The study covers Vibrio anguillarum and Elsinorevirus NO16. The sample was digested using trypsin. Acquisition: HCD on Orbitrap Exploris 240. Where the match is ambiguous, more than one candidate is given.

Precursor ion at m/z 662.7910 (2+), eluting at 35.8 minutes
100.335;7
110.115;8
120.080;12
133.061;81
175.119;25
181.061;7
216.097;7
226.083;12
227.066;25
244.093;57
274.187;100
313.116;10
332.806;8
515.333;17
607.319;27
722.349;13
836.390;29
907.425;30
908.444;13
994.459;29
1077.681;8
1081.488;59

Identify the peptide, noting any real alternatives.
* DQSSANDFADVR (very high)

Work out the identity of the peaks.
175.119 y1
274.187 y2
607.319 y5
722.349 y6
836.390 y7
907.425 y8
994.459 y9
1081.488 y10
244.093 b2
226.083 b2-H2O
227.066 b2-NH3
313.116 b3-H2O
216.097 a2
120.080 imm. F

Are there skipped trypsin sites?
The peptide contains none.

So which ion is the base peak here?
Peak at m/z 274.187, assigned y2: the last 2 residues (VR), charge 1+.

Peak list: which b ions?
b2.

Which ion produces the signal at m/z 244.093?
Peak m/z 244.093 -> b2: the first 2 residues (DQ), charge 1+.